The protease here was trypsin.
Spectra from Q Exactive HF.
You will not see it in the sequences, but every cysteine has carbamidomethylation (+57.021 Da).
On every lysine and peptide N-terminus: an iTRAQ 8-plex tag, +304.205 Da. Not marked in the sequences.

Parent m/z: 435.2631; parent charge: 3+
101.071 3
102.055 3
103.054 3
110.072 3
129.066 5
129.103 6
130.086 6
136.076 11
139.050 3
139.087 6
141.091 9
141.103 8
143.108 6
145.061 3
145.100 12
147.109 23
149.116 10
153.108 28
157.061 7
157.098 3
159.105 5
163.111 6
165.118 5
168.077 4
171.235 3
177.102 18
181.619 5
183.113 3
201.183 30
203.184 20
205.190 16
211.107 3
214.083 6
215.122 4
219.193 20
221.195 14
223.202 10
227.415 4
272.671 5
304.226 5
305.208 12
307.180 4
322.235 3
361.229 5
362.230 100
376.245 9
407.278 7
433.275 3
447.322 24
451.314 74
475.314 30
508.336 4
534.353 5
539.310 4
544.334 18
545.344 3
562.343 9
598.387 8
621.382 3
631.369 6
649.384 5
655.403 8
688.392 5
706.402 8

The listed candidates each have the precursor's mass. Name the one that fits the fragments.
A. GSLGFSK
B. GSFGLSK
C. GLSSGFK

C, that is, GLSSGFK.

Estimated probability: 0.99
Explained peaks:
362.230 → b1+
451.314 → y1+
475.314 → b2+
447.322 → a2+
544.334 → b3-H2O+
305.208 → cleaved tag
562.343 → b3+
706.402 → b5+
598.387 → y2+
655.403 → y3+
631.369 → b4-H2O+
688.392 → b5-H2O+
534.353 → a3+
649.384 → b4+
621.382 → a4+
145.061 → int(SG)